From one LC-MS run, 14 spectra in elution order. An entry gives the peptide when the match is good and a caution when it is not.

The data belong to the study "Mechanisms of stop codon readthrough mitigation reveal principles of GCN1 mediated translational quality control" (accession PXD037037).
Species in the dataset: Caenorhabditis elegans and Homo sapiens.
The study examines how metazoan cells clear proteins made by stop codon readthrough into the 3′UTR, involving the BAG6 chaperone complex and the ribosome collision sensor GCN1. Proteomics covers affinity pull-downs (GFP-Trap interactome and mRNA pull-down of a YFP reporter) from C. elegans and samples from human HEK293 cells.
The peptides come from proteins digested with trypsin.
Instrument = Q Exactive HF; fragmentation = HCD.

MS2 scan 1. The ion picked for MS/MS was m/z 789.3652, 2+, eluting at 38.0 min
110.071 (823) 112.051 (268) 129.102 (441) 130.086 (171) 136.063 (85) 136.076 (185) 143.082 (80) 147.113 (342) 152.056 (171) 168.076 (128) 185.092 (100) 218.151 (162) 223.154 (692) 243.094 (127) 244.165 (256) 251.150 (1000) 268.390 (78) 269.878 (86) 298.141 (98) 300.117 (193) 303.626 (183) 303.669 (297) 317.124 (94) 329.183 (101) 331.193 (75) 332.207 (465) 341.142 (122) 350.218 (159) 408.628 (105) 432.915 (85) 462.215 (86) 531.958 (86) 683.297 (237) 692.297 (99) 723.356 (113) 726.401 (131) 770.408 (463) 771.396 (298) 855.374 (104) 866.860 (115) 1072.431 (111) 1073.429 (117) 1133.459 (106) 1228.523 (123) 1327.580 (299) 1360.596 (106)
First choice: no peptide assigned

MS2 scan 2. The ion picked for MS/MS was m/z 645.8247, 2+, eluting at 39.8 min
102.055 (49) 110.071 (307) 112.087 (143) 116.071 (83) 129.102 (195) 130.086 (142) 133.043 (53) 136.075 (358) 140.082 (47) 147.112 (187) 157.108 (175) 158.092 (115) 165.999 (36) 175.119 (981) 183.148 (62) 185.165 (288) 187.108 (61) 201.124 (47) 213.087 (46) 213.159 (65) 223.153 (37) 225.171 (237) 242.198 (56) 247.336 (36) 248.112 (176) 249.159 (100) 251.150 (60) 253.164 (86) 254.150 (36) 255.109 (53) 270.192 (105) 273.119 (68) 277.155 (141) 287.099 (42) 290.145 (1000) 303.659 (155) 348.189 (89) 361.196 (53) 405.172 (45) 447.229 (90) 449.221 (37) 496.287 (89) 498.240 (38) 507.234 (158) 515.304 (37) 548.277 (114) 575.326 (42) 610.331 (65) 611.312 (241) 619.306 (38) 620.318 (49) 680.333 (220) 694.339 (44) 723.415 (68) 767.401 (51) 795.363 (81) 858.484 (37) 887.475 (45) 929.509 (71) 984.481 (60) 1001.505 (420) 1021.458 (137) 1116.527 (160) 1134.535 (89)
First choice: RLPENLYN(+0.98)DR
Estimated confidence: 99%
Modifications: deamidation on N8
Elemental formula: C55H87N17O19
Theoretical neutral mass: 1289.6364 Da
Species: Homo sapiens
Stretches of unproven order: P3-E4
Fragment matches:
* 102.055 = immonium E
* 112.087 = immonium R-17
* 136.075 = immonium Y
* 157.108 = y1-18
* 158.092 = y1-17
* 175.119 = y1
* 242.198 = a2
* 249.159 = internal LY-28
* 253.164 = b2-17
* 270.192 = b2
* 273.119 = y2-17
* 277.155 = internal LY
* 290.145 = y2
* 405.172 = y3
* 496.287 = b4
* 610.331 = b5
* 723.415 = b6
* 795.363 = y6
* 984.481 = b8-17
* 1001.505 = b8
* 1021.458 = y8
* 1116.527 = b9
* 1134.535 = y9

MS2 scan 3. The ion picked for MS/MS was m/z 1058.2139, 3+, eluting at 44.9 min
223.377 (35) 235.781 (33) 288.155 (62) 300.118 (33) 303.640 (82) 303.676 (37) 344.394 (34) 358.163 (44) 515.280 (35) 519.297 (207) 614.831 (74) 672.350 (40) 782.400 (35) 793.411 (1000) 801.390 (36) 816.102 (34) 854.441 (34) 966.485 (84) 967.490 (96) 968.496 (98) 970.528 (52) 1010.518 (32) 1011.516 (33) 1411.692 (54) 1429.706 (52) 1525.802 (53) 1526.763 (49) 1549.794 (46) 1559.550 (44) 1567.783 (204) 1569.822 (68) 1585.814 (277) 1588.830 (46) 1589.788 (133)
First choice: no peptide assigned

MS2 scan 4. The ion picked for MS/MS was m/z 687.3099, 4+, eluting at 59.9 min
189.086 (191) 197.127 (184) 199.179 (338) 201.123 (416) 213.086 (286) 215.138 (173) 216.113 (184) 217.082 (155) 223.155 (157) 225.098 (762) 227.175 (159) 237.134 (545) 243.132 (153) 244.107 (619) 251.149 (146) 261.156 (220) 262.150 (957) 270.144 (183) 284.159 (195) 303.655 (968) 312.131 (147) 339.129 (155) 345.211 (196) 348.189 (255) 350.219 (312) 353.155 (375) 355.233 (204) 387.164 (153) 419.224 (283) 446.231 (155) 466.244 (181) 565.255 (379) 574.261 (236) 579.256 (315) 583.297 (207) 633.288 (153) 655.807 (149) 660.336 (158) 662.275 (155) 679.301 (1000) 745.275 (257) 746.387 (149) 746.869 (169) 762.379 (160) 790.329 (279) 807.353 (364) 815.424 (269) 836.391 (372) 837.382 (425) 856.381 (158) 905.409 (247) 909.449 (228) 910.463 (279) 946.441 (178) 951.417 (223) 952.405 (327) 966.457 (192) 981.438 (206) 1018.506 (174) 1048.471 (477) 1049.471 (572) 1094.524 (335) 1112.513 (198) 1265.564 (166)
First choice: SHSYVPM(+15.99)GHVWLEGDNLQNSTDSR via the M+1 peak
Estimated confidence: 50%
Lower-ranked matches: SHSYVPM(+15.99)GHVWLEGDN(+0.98)LQNSTDSR [35%]
Either deamidation, or the instrument picked a heavier isotope.
Species: Homo sapiens
Fragment matches under the best match:
* 225.098 = b2
* 262.150 = y2
* 312.131 = b3
* 565.255 = y5
* 574.261 = b5
* 662.275 = y6-17
* 679.301 = y6
* 790.329 = y7-17
* 807.353 = y7
* 856.381 = b15^2

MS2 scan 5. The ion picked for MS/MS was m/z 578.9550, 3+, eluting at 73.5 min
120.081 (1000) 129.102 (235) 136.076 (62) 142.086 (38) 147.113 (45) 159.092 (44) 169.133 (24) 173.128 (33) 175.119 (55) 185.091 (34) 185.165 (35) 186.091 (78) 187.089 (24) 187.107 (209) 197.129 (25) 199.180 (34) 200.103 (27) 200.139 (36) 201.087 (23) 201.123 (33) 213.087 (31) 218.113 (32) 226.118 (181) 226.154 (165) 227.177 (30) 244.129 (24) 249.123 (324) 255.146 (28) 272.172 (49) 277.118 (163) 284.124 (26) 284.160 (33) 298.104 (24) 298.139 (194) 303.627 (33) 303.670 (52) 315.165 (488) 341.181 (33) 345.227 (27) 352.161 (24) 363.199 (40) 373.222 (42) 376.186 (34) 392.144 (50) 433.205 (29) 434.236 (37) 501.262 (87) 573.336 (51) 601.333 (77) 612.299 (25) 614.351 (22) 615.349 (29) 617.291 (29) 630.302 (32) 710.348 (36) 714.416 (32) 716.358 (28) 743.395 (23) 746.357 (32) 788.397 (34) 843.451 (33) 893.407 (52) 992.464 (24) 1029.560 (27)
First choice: FEDPKFEVIEK(+58.01)PQA
Estimated confidence: 75%
Fragment matches:
* 120.081 = immonium F
* 185.091 = internal DP-28
* 200.103 = y2-18
* 201.087 = y2-17
* 213.087 = internal DP
* 218.113 = y2
* 226.118 = internal PQ
* 226.154 = internal PK
* 249.123 = a2
* 277.118 = b2
* 284.160 = internal K(+58.01)P
* 298.139 = y3-17
* 315.165 = y3
* 341.181 = internal DPK
* 363.199 = y6-18^2
* 373.222 = internal PKF
* 376.186 = internal FEV
* 392.144 = b3
* 501.262 = y4
* 601.333 = internal PKFEV
* 612.299 = y5-18
* 617.291 = b5
* 630.302 = y5
* 714.416 = internal PKFEVI
* 743.395 = y6
* 746.357 = b6-18
* 893.407 = b7
* 992.464 = b8

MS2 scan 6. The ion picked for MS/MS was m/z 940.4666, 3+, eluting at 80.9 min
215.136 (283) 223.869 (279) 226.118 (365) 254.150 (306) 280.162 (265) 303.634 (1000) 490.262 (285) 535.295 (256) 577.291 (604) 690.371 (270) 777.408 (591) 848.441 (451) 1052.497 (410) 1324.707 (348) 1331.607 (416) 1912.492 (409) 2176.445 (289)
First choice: GGVGSVALVNHVYAVGGNDGM(+15.99)ASLSSVER via the M+1 peak
Estimated confidence: 90%
Modifications: oxidation on M21
Elemental formula: C118H192N36O42S
Theoretical neutral mass: 2817.3716 Da
Species: Homo sapiens
Stretches of unproven order: G1-A14, V15-D19, G20-M21, S26-R29
Fragment matches:
* 490.262 = y4
* 577.291 = y5
* 690.371 = y6
* 777.408 = y7
* 848.441 = y8
* 1052.497 = y10
* 1324.707 = b14
* 1331.607 = y14-64

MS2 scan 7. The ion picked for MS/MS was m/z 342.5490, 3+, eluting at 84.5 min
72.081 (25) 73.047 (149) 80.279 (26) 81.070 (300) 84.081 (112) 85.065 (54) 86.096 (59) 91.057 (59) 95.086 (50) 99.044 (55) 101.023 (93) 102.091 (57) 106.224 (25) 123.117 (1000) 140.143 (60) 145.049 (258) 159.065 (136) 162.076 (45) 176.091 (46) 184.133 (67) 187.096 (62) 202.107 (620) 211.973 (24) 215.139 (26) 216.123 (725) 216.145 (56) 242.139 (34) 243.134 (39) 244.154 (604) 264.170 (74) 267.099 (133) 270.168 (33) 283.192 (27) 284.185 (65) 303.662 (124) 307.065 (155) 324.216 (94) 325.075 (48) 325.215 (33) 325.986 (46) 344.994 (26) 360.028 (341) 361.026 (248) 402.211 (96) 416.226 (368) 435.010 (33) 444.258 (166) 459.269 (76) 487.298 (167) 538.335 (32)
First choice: not identified

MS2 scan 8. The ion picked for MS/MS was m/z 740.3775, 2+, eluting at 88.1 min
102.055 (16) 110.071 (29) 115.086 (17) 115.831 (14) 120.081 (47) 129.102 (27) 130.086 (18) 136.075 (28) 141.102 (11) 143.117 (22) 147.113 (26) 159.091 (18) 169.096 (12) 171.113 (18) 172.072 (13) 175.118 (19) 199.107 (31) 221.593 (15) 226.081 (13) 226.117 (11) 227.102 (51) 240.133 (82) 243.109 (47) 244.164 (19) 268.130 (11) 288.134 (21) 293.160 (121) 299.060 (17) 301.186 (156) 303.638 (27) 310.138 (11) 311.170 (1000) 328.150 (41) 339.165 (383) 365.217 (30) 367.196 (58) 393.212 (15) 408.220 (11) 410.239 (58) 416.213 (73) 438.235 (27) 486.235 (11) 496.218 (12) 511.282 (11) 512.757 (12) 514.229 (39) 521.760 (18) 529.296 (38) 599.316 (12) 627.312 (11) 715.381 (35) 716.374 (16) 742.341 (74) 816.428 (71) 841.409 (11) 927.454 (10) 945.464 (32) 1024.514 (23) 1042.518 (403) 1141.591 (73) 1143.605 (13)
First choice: AD(-18.01)GIVPETWIDGPK
Estimated confidence: 85%
Modifications: dehydration on D2
Elemental formula: C68H102N16O21
Theoretical neutral mass: 1478.7405 Da
Species: Homo sapiens
Stretches of unproven order: A1-G3
Fragment matches:
* 102.055 = immonium E
* 129.102 = y1-18
* 130.086 = y1-17
* 143.117 = internal GI-28
* 147.113 = y1
* 159.091 = immonium W
* 171.113 = internal GI
* 199.107 = internal PE-28
* 226.081 = b3
* 227.102 = internal PE
* 244.164 = y2
* 268.130 = internal D(-18.01)GI
* 288.134 = internal TW
* 301.186 = y3
* 310.138 = internal PET-18
* 311.170 = a4
* 328.150 = internal PET
* 339.165 = b4
* 367.196 = internal D(-18.01)GIV
* 410.239 = a5
* 416.213 = y4
* 438.235 = b5
* 511.282 = y5-18
* 512.757 = y9-18^2
* 514.229 = internal PETW
* 521.760 = y9^2
* 529.296 = y5
* 627.312 = internal PETWI
* 715.381 = y6
* 742.341 = internal PETWID
* 816.428 = y7
* 927.454 = y8-18
* 945.464 = y8
* 1024.514 = y9-18
* 1042.518 = y9
* 1141.591 = y10

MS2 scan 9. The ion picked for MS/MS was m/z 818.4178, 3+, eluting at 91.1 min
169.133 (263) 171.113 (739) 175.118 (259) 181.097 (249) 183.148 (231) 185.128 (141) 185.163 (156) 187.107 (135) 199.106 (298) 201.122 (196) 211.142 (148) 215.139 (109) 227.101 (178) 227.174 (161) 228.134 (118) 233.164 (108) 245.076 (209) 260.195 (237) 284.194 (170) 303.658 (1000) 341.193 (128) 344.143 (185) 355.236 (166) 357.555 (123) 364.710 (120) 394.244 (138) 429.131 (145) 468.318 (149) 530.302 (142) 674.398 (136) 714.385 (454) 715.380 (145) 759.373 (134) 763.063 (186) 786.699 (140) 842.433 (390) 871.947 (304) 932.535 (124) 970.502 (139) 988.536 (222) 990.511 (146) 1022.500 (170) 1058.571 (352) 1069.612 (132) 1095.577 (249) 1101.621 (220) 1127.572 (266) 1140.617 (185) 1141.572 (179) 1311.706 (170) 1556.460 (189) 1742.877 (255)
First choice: TPPLGPM(+15.99)PNSDIDLSNLERLEK via the M+1 peak
Estimated confidence: 90%
Modifications: oxidation on M7
Elemental formula: C105H174N28O37S
Theoretical neutral mass: 2451.2315 Da
Species: Homo sapiens
Stretches of unproven order: T1-P2, P3-L4, G5-M7, P8-D13, S15-K22
Fragment matches:
* 171.113 = a2
* 181.097 = b2-18
* 199.106 = b2
* 344.143 = internal DID
* 871.947 = y15^2
* 988.536 = y8
* 1022.500 = y18^2
* 1101.621 = y9
* 1127.572 = y20^2
* 1311.706 = y11-18
* 1742.877 = y15

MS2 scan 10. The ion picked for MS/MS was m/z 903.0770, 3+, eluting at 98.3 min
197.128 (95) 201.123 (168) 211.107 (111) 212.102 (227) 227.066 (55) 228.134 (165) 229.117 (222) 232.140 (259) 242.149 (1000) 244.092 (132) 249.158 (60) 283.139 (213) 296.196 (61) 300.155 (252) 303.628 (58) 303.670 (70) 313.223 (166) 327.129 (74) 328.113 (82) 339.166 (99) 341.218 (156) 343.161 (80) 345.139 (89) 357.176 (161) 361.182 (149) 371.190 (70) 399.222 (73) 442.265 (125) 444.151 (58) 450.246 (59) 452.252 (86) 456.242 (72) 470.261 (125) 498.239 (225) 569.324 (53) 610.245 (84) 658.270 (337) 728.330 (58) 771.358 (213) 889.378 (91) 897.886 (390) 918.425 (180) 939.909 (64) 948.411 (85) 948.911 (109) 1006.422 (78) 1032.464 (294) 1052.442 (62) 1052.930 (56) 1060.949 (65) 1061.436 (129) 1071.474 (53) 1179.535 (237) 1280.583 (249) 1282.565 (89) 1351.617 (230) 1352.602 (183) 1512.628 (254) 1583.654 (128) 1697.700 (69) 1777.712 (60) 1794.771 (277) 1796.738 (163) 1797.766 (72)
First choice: GIAVEVQDTPN(+0.98)AC(+57.02)ATFNFLC(+57.02)HEGR
Estimated confidence: 70%
Fragment matches:
* 201.123 = internal VE-28
* 211.107 = internal VE-18
* 228.134 = internal VQ
* 229.117 = internal VE
* 232.140 = y2
* 242.149 = b3
* 244.092 = internal QD
* 300.155 = internal AVE
* 313.223 = a4
* 327.129 = internal QDT-18
* 339.166 = internal EVQ-18
* 341.218 = b4
* 343.161 = internal VQD
* 345.139 = internal QDT
* 357.176 = internal EVQ
* 361.182 = y3
* 399.222 = internal AVEV
* 442.265 = a5
* 444.151 = internal PN(+0.98)AC(+57.02)
* 452.252 = b5-18
* 456.242 = internal VEVQ
* 470.261 = b5
* 498.239 = y4
* 569.324 = b6
* 658.270 = y5
* 771.358 = y6
* 889.378 = y15-17^2
* 897.886 = y15^2
* 918.425 = y7
* 948.411 = y16^2
* 948.911 = y16^2 iso1
* 1032.464 = y8
* 1060.949 = y18-18^2
* 1061.436 = y18-17^2
* 1179.535 = y9
* 1280.583 = y10
* 1351.617 = y11
* 1697.700 = y14
* 1794.771 = y15

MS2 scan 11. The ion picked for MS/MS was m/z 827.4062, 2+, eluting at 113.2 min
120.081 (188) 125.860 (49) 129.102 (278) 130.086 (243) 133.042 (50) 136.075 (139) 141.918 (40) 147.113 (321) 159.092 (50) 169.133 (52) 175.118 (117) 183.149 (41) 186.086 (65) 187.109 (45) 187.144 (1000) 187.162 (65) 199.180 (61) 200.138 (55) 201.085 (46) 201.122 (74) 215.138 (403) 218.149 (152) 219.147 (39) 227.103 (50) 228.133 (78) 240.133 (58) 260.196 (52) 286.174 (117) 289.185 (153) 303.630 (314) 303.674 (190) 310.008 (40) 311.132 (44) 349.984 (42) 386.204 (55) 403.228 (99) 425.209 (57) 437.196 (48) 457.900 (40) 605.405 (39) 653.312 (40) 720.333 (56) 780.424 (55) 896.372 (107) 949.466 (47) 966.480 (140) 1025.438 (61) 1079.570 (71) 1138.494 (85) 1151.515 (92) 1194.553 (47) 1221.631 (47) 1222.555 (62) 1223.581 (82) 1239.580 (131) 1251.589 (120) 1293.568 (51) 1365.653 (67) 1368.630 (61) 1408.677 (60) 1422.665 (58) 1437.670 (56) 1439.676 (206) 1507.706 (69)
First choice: TIAEC(+57.02)LADELINAAK plus a sodium ion in place of a proton (+21.982 Da), site not determined
Estimated confidence: 90%
Fragment matches:
* 129.102 = y1-18
* 130.086 = y1-17
* 133.042 = immonium C(cam)
* 147.113 = y1
* 186.086 = internal NA
* 187.144 = a2
* 200.138 = y2-18
* 201.085 = internal AE
* 201.122 = y2-17
* 215.138 = b2
* 218.149 = y2
* 228.133 = internal IN
* 286.174 = b3
* 289.185 = y3
* 386.204 = y4-17
* 403.228 = y4
* 720.333 = y13^2
* 780.424 = y7
* 949.466 = y9-17
* 966.480 = y9
* 1025.438 = b9
* 1079.570 = y10
* 1138.494 = b10
* 1222.555 = y11-17
* 1239.580 = y11
* 1251.589 = b11
* 1365.653 = b12
* 1368.630 = y12
* 1422.665 = y13-17
* 1439.676 = y13
* 1507.706 = b14

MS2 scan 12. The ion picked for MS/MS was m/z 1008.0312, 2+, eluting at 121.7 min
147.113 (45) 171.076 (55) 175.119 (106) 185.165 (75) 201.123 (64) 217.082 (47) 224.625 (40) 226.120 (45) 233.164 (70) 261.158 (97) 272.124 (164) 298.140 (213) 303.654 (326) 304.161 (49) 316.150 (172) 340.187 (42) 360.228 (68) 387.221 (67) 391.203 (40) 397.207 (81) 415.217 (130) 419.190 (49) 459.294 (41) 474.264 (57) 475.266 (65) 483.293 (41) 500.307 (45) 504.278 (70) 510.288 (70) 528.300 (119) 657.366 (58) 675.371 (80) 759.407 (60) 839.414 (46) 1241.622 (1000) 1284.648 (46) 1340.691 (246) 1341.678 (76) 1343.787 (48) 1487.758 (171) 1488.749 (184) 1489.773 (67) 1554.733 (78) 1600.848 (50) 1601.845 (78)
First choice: N(+0.98)TVVLFVPQQEAWVVER
Estimated confidence: 98%
Modifications: deamidation on N1
Elemental formula: C93H143N23O27
Theoretical neutral mass: 2014.0524 Da
Species: Homo sapiens
Stretches of unproven order: N1-T2, P8-E11, A12-V15
Fragment matches:
* 175.119 = y1
* 201.123 = internal TV
* 217.082 = b2
* 226.120 = internal PQ
* 233.164 = internal LF-28
* 261.158 = internal LF
* 298.140 = b3-18
* 304.161 = y2
* 316.150 = b3
* 360.228 = internal VLF
* 387.221 = a4
* 397.207 = b4-18
* 415.217 = b4
* 459.294 = internal VVLF
* 500.307 = a5
* 510.288 = b5-18
* 528.300 = b5
* 657.366 = b6-18
* 675.371 = b6
* 759.407 = y6
* 1241.622 = y10
* 1340.691 = y11
* 1487.758 = y12
* 1488.749 = y12 iso1
* 1600.848 = y13
* 1601.845 = y13 iso1

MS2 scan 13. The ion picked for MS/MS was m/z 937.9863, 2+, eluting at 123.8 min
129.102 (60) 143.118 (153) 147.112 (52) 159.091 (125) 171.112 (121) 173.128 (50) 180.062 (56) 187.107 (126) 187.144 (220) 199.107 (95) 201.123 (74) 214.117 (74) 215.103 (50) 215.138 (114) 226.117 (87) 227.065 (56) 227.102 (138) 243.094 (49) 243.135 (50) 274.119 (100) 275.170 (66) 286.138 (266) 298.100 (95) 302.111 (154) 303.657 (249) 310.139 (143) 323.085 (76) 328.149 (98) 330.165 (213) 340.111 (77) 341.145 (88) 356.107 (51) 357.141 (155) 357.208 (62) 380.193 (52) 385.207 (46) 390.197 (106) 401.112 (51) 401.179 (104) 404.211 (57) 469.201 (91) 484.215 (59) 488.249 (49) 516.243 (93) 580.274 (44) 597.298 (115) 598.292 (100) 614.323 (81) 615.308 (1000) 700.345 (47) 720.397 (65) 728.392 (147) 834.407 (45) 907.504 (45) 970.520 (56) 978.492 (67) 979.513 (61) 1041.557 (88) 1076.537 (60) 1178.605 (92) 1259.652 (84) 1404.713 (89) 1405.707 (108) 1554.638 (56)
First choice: unknown

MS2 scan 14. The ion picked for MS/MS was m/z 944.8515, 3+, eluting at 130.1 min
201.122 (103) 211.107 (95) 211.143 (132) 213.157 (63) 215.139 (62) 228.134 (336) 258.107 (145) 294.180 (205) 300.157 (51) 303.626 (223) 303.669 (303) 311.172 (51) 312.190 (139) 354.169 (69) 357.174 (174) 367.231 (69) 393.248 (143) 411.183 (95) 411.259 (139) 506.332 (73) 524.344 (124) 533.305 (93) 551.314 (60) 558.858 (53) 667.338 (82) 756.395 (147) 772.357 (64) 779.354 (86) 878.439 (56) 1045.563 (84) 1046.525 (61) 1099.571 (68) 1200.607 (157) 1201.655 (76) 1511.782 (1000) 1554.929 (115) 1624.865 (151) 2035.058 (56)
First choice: no confident match